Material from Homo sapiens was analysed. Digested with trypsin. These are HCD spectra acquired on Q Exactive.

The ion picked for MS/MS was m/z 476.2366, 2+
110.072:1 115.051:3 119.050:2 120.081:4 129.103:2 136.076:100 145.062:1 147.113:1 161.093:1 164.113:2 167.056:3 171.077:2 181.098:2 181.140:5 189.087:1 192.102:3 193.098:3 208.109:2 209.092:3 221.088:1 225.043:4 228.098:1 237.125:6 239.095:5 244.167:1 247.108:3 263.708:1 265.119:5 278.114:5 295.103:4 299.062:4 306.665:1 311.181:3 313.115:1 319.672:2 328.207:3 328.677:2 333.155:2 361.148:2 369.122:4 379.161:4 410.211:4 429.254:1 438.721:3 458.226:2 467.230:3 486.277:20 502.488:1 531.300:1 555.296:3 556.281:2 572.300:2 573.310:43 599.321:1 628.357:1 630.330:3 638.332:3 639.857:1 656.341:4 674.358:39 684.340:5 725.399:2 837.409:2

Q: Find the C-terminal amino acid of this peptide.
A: Arginine (R).

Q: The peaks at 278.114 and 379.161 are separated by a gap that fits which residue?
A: The gap equals 101.047 and corresponds to threonine (T), which has a residue mass of 101.048.

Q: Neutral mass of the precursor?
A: 950.459 Da, the result of (m/z minus 1.00728) times 2.

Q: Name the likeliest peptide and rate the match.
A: GGYTSGTFR[+6.0201] [99%]

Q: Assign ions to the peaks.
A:
b2 115.051
immonium F 120.081
immonium Y 136.076
int SG 145.062
int TS-28 161.093
y1-17 164.113
int TS-18 171.077
y1 181.140
int TS 189.087
int YT-28 237.125
int YT-18 247.108
int YT 265.119
b3 278.114
y2-17 311.181
y2 328.207
y6-18(2+) 328.677
b4-18 361.148
b4 379.161
y7-18(2+) 410.211
y3 429.254
y8-18(2+) 438.721
parent-18(2+) 467.230
y4 486.277
y5-18 555.296
y5-17 556.281
y5 573.310
y6-18 656.341
y6 674.358

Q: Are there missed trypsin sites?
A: None present.

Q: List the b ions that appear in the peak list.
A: b2, b3 and b4.

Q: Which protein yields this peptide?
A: DNA replication licensing factor MCM3 (MCM3, P25205), residues 249 to 257.

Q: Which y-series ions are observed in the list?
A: y1, y2, y3, y4, y5 and y6.